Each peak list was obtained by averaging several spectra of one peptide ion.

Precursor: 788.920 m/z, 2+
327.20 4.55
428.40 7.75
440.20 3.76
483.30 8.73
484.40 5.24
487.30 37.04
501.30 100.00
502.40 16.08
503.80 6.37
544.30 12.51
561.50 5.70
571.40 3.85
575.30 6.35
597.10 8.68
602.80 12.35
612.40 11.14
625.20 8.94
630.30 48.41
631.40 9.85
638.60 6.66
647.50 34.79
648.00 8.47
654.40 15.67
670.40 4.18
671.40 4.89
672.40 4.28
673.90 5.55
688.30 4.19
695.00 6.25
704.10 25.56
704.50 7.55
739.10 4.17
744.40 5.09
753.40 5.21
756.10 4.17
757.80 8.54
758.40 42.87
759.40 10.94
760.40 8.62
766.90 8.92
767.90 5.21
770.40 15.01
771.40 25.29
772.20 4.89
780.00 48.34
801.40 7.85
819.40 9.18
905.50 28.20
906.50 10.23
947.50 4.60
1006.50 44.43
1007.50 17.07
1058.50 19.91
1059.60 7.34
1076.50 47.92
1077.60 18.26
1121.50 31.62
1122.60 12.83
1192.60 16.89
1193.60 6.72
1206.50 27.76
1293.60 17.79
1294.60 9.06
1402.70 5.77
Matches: {"GLITADTFKEPTQR": "secure, 99%"}
Chemical formula: C69H113N19O23
Calculated mass: 1575.8257 Da
Cleavages seen: 10 of 13
Taxon: Schizosaccharomyces pombe
Peaks accounted for: 428.40: a5, 483.30: y4-18, 501.30: y4, 502.40: y4 isotope, 503.80: y8^2+, 561.50: y9^2+, 571.40: b6, 597.10: y10^2+, 630.30: y5, 631.40: y5 isotope, 647.50: y11^2+, 654.40: b7-18, 704.10: y12^2+, 758.40: y6, 759.40: y6 isotope, 780.00: precursor-18^2+, 801.40: b8-18, 819.40: b8, 905.50: y7, 906.50: y7 isotope, 947.50: b9, 1006.50: y8, 1007.50: y8 isotope, 1058.50: b10-18, 1076.50: b10, 1077.60: b10 isotope, 1121.50: y9, 1122.60: y9 isotope, 1192.60: y10, 1193.60: y10 isotope, 1293.60: y11, 1294.60: y11 isotope, 1402.70: b13

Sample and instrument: Organism(s): Schizosaccharomyces pombe. Fragmentation = CID. Fragments were measured at unit resolution, so match them within 0.5 m/z.